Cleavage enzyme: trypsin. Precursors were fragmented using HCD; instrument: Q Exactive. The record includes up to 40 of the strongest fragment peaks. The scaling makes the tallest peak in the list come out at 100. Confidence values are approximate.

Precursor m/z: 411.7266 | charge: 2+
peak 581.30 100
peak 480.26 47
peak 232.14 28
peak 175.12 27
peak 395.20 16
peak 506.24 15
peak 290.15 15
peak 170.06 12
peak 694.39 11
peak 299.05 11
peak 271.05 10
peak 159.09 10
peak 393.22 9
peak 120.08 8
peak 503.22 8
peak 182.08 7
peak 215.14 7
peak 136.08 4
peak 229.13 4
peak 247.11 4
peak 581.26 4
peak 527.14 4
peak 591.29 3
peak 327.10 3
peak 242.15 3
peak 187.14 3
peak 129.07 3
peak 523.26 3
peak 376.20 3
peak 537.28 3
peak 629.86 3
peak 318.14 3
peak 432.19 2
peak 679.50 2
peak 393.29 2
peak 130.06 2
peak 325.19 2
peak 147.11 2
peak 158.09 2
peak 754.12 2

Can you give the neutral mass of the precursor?
Neutral mass: 821.439 Da; formula: (m/z − 1.00728) × 2.

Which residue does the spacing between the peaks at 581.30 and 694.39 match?
It works out to 113.09, which fits leucine or isoleucine (L/I) (residue mass 113.08).

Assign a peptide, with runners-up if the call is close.
GAITSFAR [0.99]

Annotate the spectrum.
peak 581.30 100 y5
peak 480.26 47 y4
peak 232.14 28 none
peak 175.12 27 y1
peak 395.20 16 none
peak 506.24 15 none
peak 290.15 15 none
peak 170.06 12 none
peak 694.39 11 y6
peak 299.05 11 none
peak 271.05 10 none
peak 159.09 10 none
peak 393.22 9 y3
peak 120.08 8 immonium F
peak 503.22 8 none
peak 182.08 7 none
peak 215.14 7 internal-IT
peak 136.08 4 none
peak 229.13 4 y2-NH3
peak 247.11 4 none
peak 581.26 4 none
peak 527.14 4 none
peak 591.29 3 none
peak 327.10 3 none
peak 242.15 3 b3
peak 187.14 3 internal-IT-CO
peak 129.07 3 b2
peak 523.26 3 none
peak 376.20 3 y3-NH3
peak 537.28 3 none
peak 629.86 3 none
peak 318.14 3 none
peak 432.19 2 none
peak 679.50 2 none
peak 393.29 2 none
peak 130.06 2 none
peak 325.19 2 b4-H2O
peak 147.11 2 none
peak 158.09 2 y1-NH3
peak 754.12 2 none

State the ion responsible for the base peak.
The peak at m/z 581.30 comes from y5, that is, the last 5 residues (TSFAR), charge 1+.

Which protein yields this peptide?
FMN-binding glutamate synthase family protein (THSYN_04270, A0A2K8U3U2), residues 268 to 275.

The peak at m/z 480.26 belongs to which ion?
m/z 480.26 is due to y4, that is, the last 4 residues (SFAR), charge 1+.